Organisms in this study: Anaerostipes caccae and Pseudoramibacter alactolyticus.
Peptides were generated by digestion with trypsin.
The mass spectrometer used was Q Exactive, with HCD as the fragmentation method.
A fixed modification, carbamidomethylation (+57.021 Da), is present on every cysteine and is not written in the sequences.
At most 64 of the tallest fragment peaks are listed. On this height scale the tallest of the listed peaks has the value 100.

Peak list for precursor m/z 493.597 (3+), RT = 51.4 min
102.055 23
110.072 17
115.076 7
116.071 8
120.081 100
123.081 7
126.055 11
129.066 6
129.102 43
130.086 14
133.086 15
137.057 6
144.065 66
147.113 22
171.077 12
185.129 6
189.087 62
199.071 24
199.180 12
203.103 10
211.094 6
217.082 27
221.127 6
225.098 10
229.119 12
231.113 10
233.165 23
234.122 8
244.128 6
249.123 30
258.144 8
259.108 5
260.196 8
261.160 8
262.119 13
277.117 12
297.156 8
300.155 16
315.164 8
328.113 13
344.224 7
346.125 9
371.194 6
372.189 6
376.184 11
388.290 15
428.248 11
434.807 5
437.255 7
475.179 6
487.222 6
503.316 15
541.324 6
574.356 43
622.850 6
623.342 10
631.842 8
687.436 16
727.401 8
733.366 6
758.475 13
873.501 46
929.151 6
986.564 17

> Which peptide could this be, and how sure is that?
DTEFLDALADKIK (prob. 0.99)

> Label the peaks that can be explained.
147.113 y1, 260.196 y2, 388.290 y3, 503.316 y4, 574.356 y5, 687.436 y6, 344.224 y6++, 758.475 y7, 873.501 y8, 437.255 y8++, 631.842 y11++, 217.082 b2, 346.125 b3, 129.102 y1-H2O, 130.086 y1-NH3, 428.248 y8-H2O++, 622.850 y11-H2O++, 623.342 y11-NH3++, 199.071 b2-H2O, 328.113 b3-H2O, 475.179 b4-H2O, 189.087 a2, 185.129 internal AL, 229.119 internal LD, 233.165 internal FL-CO, 244.128 internal DK, 249.123 internal EF-CO, 259.108 internal EF-H2O, 261.160 internal FL, 277.117 internal EF, 300.155 internal LDA, 315.164 internal ADK, 371.194 internal DALA, 376.184 internal FLD, 102.055 immonium E, 120.081 immonium F

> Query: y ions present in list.
y1, y2, y3, y4, y5, y6, y7, y8 and y11.

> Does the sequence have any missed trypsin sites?
After K11; 1 in total.